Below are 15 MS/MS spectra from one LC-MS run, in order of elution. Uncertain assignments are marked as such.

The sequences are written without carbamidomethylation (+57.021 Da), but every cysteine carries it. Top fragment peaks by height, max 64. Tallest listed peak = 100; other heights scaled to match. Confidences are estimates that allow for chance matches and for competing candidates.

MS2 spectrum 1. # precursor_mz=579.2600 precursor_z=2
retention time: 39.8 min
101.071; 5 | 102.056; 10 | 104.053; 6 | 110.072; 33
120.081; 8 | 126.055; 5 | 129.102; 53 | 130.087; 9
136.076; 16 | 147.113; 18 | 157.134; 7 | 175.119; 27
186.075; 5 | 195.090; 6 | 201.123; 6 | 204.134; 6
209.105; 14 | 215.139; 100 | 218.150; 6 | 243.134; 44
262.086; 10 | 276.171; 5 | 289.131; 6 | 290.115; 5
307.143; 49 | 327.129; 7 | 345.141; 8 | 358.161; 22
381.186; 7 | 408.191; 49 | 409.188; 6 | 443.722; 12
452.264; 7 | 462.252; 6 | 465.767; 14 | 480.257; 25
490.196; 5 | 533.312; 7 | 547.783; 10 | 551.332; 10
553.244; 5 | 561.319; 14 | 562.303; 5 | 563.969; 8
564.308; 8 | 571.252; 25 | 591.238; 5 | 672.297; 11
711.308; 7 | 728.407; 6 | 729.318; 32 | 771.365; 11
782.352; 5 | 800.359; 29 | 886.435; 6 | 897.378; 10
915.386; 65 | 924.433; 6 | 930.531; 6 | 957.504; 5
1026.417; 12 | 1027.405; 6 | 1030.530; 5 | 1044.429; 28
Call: IEDAGTYTCK (very high, 99%)
Fragment annotation: 102.056 imm(E) | 129.102 y1-H2O | 130.087 y1-NH3 | 136.076 imm(Y) | 147.113 y1 | 215.139 a2 | 243.134 b2 | 262.086 internal-TC | 289.131 y2-H2O | 290.115 y2-NH3 | 307.143 y2 | 345.141 internal-DAGT | 358.161 b3 | 408.191 y3 | 553.244 y4-H2O | 571.252 y4 | 672.297 y5 | 711.308 y6-H2O | 729.318 y6 | 782.352 y7-H2O | 800.359 y7 | 897.378 y8-H2O | 915.386 y8 | 1026.417 y9-H2O | 1027.405 y9-NH3 | 1044.429 y9

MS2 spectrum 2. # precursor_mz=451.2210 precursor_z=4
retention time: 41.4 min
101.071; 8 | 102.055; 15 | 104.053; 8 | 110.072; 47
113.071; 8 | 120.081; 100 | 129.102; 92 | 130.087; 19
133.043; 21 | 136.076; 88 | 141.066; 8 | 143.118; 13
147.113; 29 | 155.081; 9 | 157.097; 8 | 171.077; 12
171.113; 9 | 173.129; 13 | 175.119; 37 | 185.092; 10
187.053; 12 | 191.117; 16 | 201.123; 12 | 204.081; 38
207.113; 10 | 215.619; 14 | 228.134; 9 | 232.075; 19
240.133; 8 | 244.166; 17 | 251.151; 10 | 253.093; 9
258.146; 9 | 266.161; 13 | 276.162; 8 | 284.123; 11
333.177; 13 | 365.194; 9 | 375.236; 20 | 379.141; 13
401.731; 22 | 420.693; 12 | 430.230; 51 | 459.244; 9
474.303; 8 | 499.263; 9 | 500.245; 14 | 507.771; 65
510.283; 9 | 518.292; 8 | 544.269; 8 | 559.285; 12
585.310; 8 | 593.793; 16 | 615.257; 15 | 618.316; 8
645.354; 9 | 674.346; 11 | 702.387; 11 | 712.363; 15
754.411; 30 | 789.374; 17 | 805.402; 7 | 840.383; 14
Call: CAFSTTDHKPINPGEK (very high, 99%)
Fragment annotation: 102.055 imm(E) | 110.072 imm(H) | 120.081 imm(F) | 129.102 y1-H2O | 130.087 y1-NH3 | 133.043 a1 | 147.113 y1 | 204.081 a2 | 215.619 y4 2+ | 232.075 b2 | 258.146 y2-H2O | 284.123 internal-PGE | 333.177 y3 | 379.141 b3 | 430.230 y4 | 510.283 y9 2+ | 544.269 y5 | 559.285 y10-NH3 2+ | 618.316 y11 2+ | 712.363 y13 2+ | 754.411 y7

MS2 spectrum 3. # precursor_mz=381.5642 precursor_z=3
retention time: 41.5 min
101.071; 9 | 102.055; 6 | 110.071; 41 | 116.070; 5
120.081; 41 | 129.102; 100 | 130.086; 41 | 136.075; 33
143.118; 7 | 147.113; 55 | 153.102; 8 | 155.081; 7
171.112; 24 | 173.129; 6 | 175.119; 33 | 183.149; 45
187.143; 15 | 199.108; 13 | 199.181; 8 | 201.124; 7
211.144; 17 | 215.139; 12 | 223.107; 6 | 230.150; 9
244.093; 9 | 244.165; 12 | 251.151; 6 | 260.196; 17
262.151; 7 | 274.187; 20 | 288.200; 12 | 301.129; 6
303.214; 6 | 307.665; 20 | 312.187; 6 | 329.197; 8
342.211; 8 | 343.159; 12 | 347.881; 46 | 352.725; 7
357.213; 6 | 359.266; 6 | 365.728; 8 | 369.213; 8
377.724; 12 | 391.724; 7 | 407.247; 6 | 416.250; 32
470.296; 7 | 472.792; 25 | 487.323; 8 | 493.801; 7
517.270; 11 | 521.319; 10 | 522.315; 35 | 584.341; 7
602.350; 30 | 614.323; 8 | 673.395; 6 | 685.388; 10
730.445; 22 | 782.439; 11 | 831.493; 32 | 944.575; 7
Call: TPLTKDQVIK (very high, 99%)
Fragment annotation: 101.071 imm(Q) | 129.102 y1-H2O | 130.086 y1-NH3 | 147.113 y1 | 171.112 a2 | 199.108 b2 | 244.165 y4 2+ | 260.196 y2 | 343.159 internal-DQV | 347.881 y9 3+ | 357.213 y6-NH3 2+ | 359.266 y3 | 365.728 y6 2+ | 407.247 y7-H2O 2+ | 416.250 y7 2+ | 470.296 y4-NH3 | 472.792 y8 2+ | 487.323 y4 | 521.319 y9 2+ | 584.341 y5-H2O | 602.350 y5 | 730.445 y6 | 831.493 y7 | 944.575 y8

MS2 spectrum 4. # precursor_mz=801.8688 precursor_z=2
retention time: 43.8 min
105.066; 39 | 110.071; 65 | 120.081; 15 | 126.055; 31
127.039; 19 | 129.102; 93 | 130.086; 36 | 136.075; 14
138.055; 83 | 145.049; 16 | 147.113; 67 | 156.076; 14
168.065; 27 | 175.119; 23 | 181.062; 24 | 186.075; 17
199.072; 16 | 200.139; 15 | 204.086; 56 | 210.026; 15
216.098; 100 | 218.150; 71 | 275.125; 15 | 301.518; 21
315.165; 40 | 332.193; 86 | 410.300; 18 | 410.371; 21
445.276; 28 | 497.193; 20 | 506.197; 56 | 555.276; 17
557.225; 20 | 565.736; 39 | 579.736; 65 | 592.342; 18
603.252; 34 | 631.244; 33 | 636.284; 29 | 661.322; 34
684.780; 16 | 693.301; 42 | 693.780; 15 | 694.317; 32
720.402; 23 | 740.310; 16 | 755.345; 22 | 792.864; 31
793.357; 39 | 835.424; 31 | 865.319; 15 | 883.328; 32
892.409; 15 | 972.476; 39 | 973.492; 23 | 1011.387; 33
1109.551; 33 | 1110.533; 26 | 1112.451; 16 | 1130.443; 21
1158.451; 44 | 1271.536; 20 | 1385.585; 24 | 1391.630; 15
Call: SQYDHHDQFLNAK (very high, 99%)
Fragment annotation: 110.071 imm(H) | 120.081 imm(F) | 129.102 y1-H2O | 130.086 y1-NH3 | 136.075 imm(Y) | 147.113 y1 | 199.072 b2-NH3 | 200.139 y2-H2O | 216.098 b2 | 218.150 y2 | 275.125 internal-HH | 315.165 y3-NH3 | 332.193 y3 | 445.276 y4 | 497.193 b8-H2O 2+ | 506.197 b8 2+ | 555.276 y9 2+ | 579.736 b9 2+ | 592.342 y5 | 603.252 a5 | 631.244 b5 | 636.284 b10 2+ | 684.780 b11-NH3 2+ | 693.301 b11 2+ | 694.317 y11 2+ | 720.402 y6 | 792.864 precursor-H2O 2+ | 793.357 precursor-NH3 2+ | 835.424 y7 | 865.319 b7-H2O | 883.328 b7 | 972.476 y8 | 1011.387 b8 | 1109.551 y9 | 1158.451 b9 | 1271.536 b10 | 1385.585 b11

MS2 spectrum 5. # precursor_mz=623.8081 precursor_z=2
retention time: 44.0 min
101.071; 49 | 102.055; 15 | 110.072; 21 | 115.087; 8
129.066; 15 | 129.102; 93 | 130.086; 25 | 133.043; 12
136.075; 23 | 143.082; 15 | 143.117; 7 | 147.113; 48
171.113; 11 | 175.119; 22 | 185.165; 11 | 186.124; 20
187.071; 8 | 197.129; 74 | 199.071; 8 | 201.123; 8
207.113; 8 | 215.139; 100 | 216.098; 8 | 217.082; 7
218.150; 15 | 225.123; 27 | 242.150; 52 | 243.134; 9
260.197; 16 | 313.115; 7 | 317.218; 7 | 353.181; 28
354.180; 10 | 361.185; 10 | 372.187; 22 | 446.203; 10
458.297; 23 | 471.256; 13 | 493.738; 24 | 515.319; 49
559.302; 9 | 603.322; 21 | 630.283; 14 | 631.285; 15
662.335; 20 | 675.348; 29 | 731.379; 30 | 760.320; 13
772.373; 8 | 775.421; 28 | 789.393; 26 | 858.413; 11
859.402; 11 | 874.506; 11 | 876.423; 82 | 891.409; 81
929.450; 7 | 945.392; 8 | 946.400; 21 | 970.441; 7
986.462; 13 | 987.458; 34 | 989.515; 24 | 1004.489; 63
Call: EIQSNCGPTIK (very high, 99%)
Fragment annotation: 101.071 imm(Q) | 102.055 a1 | 129.102 y1-H2O | 130.086 y1-NH3 | 133.043 imm(C(cam)) | 147.113 y1 | 215.139 a2 | 216.098 internal-QS | 225.123 b2-H2O | 242.150 internal-IQ | 243.134 b2 | 260.197 y2 | 353.181 b3-H2O | 458.297 y4 | 493.738 y9-H2O 2+ | 515.319 y5 | 675.348 y6 | 772.373 y7-NH3 | 789.393 y7 | 858.413 y8-H2O | 859.402 y8-NH3 | 876.423 y8 | 987.458 y9-NH3 | 1004.489 y9

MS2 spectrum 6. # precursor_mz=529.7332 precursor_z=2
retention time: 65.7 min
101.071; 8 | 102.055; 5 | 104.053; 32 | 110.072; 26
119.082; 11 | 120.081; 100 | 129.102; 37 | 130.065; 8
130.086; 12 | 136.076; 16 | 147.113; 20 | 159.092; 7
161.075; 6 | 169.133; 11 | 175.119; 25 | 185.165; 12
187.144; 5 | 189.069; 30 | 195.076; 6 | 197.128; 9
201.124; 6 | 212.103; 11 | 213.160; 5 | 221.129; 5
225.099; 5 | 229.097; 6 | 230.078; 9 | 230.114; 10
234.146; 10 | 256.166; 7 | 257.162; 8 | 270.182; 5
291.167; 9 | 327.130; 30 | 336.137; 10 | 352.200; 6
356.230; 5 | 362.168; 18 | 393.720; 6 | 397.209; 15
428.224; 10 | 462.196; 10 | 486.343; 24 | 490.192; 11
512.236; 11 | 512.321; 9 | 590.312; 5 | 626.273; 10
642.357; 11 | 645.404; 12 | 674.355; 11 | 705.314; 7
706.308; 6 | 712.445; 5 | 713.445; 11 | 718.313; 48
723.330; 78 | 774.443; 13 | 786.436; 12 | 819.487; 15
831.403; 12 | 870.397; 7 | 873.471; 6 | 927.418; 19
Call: MGFPNDYSK (very high, 99%)
Fragment annotation: 104.053 imm(M) | 120.081 imm(F) | 129.102 y1-H2O | 130.086 y1-NH3 | 136.076 imm(Y) | 147.113 y1 | 161.075 a2 | 189.069 b2 | 212.103 internal-PN | 230.078 internal-ND | 234.146 y2 | 327.130 internal-PND | 336.137 b3 | 362.168 y6 2+ | 397.209 y3 | 490.192 internal-PNDY | 512.236 y4 | 626.273 y5 | 705.314 y6-H2O | 706.308 y6-NH3 | 723.330 y6 | 870.397 y7 | 927.418 y8

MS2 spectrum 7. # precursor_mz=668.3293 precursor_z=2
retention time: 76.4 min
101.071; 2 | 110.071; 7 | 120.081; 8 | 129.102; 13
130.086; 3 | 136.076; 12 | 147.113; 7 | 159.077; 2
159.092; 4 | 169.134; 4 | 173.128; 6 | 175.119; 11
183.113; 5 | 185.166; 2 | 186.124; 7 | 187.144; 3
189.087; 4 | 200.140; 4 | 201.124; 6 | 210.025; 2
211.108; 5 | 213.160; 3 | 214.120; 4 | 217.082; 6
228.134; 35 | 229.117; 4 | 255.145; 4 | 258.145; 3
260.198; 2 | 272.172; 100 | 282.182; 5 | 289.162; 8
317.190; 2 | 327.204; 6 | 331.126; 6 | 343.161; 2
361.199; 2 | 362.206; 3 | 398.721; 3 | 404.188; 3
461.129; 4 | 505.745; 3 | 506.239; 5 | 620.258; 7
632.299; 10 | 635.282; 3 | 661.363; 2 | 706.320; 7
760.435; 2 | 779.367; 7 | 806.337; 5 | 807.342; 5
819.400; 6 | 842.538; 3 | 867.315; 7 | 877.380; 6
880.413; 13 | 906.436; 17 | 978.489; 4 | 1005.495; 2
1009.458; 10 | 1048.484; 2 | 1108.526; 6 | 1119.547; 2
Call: LNVETFGTSDPR (very high, 99%)
Fragment annotation: 120.081 imm(F) | 159.077 internal-GT | 175.119 y1 | 186.124 internal-NV-CO | 189.087 internal-TS | 200.140 a2 | 201.124 internal-VE-CO | 211.108 b2-NH3 | 214.120 internal-NV | 228.134 b2 | 229.117 internal-VE | 255.145 y2-NH3 | 272.172 y2 | 327.204 b3 | 343.161 internal-NVE | 632.299 y6 | 779.367 y7 | 880.413 y8 | 1009.458 y9 | 1108.526 y10

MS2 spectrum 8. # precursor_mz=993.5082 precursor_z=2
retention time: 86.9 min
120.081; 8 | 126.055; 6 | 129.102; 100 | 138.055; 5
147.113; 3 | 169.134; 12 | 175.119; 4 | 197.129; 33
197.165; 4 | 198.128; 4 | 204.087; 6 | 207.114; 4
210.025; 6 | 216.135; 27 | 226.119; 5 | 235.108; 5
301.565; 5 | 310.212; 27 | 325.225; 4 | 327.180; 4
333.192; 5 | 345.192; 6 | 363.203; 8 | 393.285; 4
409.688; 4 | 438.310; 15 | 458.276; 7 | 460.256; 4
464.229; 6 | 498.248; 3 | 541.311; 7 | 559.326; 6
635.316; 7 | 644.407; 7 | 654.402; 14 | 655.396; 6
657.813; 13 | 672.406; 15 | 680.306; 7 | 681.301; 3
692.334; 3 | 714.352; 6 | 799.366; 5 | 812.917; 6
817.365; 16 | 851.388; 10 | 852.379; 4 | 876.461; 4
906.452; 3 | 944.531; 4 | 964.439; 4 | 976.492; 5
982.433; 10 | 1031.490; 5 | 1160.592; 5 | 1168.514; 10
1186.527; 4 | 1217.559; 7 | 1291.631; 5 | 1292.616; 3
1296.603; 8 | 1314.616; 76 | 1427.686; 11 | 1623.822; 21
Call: FSKPVLPGETIHTDMWK (very high, 99%)
Fragment annotation: 120.081 imm(F) | 129.102 y1-H2O | 147.113 y1 | 169.134 internal-PV-CO | 197.129 internal-PV | 207.114 a2 | 216.135 internal-SK | 235.108 b2 | 310.212 internal-PVL | 325.225 internal-KPV | 333.192 y2 | 345.192 b3-H2O | 363.203 b3 | 438.310 internal-KPVL | 460.256 b4 | 464.229 y3 | 541.311 b5-H2O | 559.326 b5 | 635.316 internal-PGETIH | 654.402 b6-H2O | 657.813 y11 2+ | 672.406 b6 | 680.306 y5 | 714.352 y12 2+ | 817.365 y6 | 876.461 y15 2+ | 1031.490 y8 | 1217.559 y10 | 1296.603 y11-H2O | 1314.616 y11 | 1427.686 y12 | 1623.822 y14

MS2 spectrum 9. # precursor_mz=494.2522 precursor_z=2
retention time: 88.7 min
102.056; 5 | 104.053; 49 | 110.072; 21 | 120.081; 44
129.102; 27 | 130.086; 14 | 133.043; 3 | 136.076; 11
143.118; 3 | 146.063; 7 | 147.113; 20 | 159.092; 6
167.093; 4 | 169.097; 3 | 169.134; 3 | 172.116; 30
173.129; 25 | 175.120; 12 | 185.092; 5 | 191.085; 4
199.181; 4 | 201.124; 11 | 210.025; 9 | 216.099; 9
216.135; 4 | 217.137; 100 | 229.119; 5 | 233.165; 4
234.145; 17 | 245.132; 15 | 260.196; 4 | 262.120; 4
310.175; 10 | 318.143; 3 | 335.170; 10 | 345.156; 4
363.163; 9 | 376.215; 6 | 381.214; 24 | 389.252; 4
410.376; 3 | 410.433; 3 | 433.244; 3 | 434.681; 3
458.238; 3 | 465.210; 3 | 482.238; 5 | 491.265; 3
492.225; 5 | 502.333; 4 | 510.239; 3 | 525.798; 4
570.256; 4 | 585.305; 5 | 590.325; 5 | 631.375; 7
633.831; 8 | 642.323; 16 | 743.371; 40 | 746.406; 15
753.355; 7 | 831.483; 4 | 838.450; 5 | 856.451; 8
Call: MLTGGFFSK (very high, 99%)
Fragment annotation: 104.053 imm(M) | 120.081 imm(F) | 129.102 y1-H2O | 130.086 y1-NH3 | 147.113 y1 | 216.099 internal-TGG | 216.135 y2-H2O | 217.137 a2 | 234.145 y2 | 245.132 b2 | 262.120 internal-GGF | 381.214 y3 | 585.305 y5 | 642.323 y6 | 743.371 y7 | 838.450 y8-H2O | 856.451 y8

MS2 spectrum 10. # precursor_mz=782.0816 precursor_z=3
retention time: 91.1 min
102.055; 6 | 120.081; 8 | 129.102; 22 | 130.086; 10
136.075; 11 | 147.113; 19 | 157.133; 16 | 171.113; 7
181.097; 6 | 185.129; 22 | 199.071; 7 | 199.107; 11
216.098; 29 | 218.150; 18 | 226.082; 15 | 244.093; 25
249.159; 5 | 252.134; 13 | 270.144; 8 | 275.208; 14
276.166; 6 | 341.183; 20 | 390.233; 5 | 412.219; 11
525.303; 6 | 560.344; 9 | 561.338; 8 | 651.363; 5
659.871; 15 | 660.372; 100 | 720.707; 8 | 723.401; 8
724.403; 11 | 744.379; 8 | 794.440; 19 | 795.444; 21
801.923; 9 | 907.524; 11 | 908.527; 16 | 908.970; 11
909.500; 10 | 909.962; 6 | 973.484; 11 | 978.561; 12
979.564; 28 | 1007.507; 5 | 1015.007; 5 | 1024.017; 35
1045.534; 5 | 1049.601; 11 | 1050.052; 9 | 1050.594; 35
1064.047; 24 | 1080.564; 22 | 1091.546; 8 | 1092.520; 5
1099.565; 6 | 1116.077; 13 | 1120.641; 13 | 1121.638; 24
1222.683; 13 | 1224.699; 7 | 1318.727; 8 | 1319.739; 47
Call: LAITEVDLERSETRLEAAEAK (high, 90%)
Fragment annotation: 102.055 imm(E) | 129.102 y1-H2O | 130.086 y1-NH3 | 147.113 y1 | 157.133 a2 | 185.129 b2 | 218.150 y2 | 720.707 y19 3+ | 801.923 y14 2+ | 908.970 y16 2+ | 973.484 y17 2+ | 1015.007 y18-H2O 2+ | 1024.017 y18 2+ | 1064.047 b19 2+ | 1080.564 y19 2+ | 1099.565 b20 2+ | 1116.077 y20 2+

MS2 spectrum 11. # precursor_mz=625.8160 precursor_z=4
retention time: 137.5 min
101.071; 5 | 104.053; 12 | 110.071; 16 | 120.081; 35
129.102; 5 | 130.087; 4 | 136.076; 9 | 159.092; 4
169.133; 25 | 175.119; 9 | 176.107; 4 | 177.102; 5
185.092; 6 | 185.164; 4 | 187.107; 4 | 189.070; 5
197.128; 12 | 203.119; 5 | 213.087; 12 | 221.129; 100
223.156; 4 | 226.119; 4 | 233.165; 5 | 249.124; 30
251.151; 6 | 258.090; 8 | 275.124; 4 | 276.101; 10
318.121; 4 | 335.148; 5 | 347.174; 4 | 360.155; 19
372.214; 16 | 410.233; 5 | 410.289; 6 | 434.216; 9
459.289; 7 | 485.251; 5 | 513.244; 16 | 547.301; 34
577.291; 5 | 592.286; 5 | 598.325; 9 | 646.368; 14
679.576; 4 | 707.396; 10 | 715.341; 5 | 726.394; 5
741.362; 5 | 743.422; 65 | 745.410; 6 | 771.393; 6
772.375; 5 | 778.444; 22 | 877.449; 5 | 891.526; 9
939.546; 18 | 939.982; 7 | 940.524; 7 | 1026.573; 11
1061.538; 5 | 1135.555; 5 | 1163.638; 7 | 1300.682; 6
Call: TFMGSVSDYVLHHSPVPVLVCR (very high, 99%)
Fragment annotation: 104.053 imm(M) | 110.071 imm(H) | 120.081 imm(F) | 136.076 imm(Y) | 169.133 internal-PV-CO | 175.119 y1 | 185.092 internal-SP | 187.107 internal-SV | 189.070 internal-MG | 197.128 internal-PV | 221.129 a2 | 223.156 internal-LH-CO | 249.124 b2 | 251.151 internal-LH | 258.090 internal-MGS-H2O | 275.124 internal-HH | 276.101 internal-MGS | 318.121 y2-NH3 | 335.148 y2 | 372.214 y6 2+ | 434.216 y3 | 547.301 y4 | 646.368 y5 | 707.396 y12 2+ | 726.394 y6-NH3 | 743.422 y6 | 939.546 y8 | 1026.573 y9 | 1163.638 y10 | 1300.682 y11

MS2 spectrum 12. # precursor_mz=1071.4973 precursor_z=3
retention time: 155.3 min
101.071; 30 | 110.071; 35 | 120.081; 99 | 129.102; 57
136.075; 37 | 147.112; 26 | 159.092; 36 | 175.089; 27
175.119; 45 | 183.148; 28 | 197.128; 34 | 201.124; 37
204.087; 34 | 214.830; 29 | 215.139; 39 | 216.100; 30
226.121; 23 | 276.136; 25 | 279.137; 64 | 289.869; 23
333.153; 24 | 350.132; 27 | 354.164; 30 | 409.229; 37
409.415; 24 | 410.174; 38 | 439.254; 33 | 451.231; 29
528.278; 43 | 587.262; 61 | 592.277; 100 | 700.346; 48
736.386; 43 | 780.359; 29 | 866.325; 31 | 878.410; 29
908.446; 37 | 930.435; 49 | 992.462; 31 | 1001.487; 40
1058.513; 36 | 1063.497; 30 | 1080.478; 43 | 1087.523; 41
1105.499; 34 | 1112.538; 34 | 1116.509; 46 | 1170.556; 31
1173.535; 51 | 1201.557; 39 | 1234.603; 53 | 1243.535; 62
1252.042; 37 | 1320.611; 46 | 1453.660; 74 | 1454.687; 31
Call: (pyro)-QEILDKYDVFVGSQATDFGDALNRHDEF (high, 90%)
Fragment annotation: 101.071 imm(Q) | 110.071 imm(H) | 120.081 imm(F) | 136.075 imm(Y) | 354.164 b3 | 587.262 y10 2+ | 930.435 y7 | 1001.487 y8 | 1063.497 y19 2+ | 1087.523 b9 | 1116.509 y9 | 1173.535 y10 | 1234.603 b10 | 1243.535 y22-NH3 2+ | 1252.042 y22 2+ | 1320.611 y11

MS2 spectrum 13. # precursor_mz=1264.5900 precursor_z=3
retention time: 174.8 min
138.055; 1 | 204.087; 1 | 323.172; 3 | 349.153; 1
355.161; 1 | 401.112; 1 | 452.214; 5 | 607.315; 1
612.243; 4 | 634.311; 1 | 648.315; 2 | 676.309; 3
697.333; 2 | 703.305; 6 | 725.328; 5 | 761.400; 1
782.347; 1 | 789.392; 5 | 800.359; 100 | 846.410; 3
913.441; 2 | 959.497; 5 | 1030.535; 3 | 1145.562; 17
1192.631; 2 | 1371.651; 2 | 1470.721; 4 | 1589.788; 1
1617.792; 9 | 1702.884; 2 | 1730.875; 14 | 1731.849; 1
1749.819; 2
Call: VSNICLGTM(ox)TFGQNTFAAIPTQADEDIAFQIMDR (low, 55%) or VSNICLGTMTFGQNTFAAIPTQADEDIAFQIM(ox)DR (very low, 5%)
The site of the modification is ambiguous.
Fragment annotation (first sequence): 1749.819 y15

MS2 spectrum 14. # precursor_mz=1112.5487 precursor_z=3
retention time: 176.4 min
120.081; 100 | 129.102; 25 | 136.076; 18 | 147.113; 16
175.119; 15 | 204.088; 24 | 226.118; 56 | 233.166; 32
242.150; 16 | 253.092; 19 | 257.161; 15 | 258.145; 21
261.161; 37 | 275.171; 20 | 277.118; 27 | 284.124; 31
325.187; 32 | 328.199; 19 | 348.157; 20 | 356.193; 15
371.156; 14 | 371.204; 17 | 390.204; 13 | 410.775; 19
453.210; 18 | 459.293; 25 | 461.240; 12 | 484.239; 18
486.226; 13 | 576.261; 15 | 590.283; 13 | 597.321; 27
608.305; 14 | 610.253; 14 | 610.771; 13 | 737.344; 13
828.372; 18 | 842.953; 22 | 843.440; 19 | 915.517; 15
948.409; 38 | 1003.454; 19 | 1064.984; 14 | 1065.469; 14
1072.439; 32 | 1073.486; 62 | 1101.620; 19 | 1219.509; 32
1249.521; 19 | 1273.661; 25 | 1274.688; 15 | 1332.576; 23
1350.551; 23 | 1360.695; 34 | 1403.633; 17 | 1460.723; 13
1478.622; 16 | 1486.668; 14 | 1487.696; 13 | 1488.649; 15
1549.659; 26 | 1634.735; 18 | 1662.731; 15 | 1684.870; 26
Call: DHLSPMFEDFLATFPQVSGDSVQNTLAIQK (very high, 99%)
Fragment annotation: 120.081 imm(F) | 129.102 y1-H2O | 147.113 y1 | 253.092 b2 | 257.161 y2-H2O | 258.145 y2-NH3 | 275.171 y2 | 325.187 internal-PQV | 453.210 b4 | 459.293 y4 | 610.253 b10 2+ | 828.372 b7 | 842.953 y16 2+ | 915.517 y8 | 1072.439 b9 | 1101.620 y10 | 1219.509 b10 | 1273.661 y12 | 1332.576 b11 | 1360.695 y13 | 1403.633 b12 | 1486.668 b13-H2O | 1684.870 y16

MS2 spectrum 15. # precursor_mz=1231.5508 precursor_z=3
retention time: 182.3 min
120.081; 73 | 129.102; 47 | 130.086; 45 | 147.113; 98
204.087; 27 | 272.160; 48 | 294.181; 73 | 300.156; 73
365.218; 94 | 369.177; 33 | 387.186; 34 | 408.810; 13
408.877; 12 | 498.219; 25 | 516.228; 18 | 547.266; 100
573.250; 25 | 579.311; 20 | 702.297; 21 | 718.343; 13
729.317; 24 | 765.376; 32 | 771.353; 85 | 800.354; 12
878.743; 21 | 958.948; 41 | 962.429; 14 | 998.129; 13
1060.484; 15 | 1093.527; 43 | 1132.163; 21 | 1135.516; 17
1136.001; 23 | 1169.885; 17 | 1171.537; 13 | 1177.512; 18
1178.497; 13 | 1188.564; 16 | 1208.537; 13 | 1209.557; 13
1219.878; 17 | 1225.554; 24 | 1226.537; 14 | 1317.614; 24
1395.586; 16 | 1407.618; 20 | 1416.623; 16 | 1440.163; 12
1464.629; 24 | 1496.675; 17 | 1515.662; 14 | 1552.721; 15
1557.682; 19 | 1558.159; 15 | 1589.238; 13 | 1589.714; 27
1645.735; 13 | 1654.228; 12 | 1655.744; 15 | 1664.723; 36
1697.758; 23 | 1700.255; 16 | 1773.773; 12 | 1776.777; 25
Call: (ac)-SGLSEGEIEDAREVFDLFDFWDGRDGEVDAFK (high, 90%)
Fragment annotation: 120.081 imm(F) | 129.102 y1-H2O | 130.086 y1-NH3 | 147.113 y1 | 272.160 a3 | 294.181 y2 | 300.156 b3 | 365.218 y3 | 369.177 b4-H2O | 387.186 b4 | 498.219 b5-H2O | 516.228 b5 | 547.266 y10 2+ | 573.250 b6 | 579.311 y5 | 702.297 b7 | 765.376 y7 | 771.353 y13 2+ | 958.948 y16 2+ | 1093.527 y10 | 1208.537 y11 | 1225.554 precursor-H2O 3+ | 1317.614 y22 2+ | 1464.629 b25 2+ | 1496.675 b14-H2O | 1557.682 b27 2+ | 1589.238 y27 2+ | 1655.744 b29-H2O 2+ | 1664.723 b29 2+ | 1700.255 b30 2+ | 1773.773 b31 2+ | 1776.777 b16

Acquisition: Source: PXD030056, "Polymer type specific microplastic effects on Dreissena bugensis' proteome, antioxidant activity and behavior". Sample: Dreissena rostriformis bugensis. Experimental condition: material: digestive gland. Proteins were cut into peptides with trypsin. The mass spectrometer used for acquisition was Q Exactive HF-X.